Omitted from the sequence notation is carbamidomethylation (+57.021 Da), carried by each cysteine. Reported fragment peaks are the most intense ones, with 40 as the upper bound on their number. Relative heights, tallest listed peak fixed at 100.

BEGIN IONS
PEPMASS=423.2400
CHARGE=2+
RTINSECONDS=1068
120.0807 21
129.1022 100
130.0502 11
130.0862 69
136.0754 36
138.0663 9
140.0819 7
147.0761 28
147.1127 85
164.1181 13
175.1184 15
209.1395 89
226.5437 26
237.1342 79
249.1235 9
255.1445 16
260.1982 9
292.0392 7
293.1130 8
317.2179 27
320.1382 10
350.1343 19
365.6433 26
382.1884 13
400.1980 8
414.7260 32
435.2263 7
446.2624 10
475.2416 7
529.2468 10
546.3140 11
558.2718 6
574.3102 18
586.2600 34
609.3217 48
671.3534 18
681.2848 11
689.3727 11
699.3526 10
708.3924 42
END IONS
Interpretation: RFNGVPR (strong)
Mods: none | Precursor mass error: -1.6 ppm | Share of listed intensity explained: 13% | Bonds covered: 4 of 6 | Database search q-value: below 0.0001 | Precursor neutral mass: 844.465 Da
Fragment assignments: Imm-F (120.0807), y1 (175.1184), y2-NH3 (255.1445), prec-NH3++ (414.7260), b4 (475.2416), a5 (546.3140), b5 (574.3102), y6 (689.3727)

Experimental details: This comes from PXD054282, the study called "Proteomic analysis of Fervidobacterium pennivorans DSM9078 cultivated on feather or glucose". The sample comes from Fervidobacterium pennivorans DSM 9078. Experimental condition: strain: DSM 9078; genome: CP003260. Digestion of the proteins employed trypsin. What were the spectra measured on? Orbitrap Exploris 480.